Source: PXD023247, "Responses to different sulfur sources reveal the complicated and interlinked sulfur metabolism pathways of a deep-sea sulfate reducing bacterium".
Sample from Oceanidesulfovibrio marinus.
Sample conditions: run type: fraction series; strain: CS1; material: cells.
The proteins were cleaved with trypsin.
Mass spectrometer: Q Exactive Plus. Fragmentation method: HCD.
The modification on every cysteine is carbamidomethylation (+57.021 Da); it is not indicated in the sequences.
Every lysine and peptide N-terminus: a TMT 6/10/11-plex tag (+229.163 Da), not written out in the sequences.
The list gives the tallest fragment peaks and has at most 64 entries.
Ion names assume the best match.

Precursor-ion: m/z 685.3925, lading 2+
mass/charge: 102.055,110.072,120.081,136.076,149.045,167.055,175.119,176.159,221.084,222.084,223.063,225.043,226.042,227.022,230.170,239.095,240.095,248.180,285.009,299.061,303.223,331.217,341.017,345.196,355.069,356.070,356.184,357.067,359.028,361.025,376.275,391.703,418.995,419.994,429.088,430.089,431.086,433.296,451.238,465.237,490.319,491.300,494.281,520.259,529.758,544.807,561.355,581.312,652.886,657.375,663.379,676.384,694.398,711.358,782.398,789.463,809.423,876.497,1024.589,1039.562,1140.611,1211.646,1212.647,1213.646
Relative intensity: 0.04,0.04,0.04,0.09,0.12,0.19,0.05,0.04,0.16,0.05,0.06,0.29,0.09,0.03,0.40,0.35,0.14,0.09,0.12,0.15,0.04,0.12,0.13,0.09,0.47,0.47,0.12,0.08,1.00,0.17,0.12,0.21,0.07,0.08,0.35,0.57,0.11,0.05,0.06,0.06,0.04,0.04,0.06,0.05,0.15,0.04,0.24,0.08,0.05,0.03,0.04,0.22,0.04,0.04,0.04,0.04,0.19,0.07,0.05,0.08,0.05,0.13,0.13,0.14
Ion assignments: [(136.076, "imm(Y)"), (230.170, "tag ion"), (303.223, "a1"), (331.217, "b1"), (376.275, "y1"), (490.319, "y2"), (494.281, "b2"), (561.355, "y3"), (581.312, "b3"), (676.384, "y4"), (694.398, "b4"), (789.463, "y5"), (809.423, "b5"), (876.497, "y6"), (1039.562, "y7")]
Best match: TYSLDANK (confident)
PTMs: only the fixed ones
Elemental formula: C55[13C]8H102N12[15N]2O19
Calculated monoisotopic mass: 1368.7655 Da
Precursor error: +3.6 ppm
Measured neutral mass: 1368.770 Da
Residues whose order the peaks leave open: none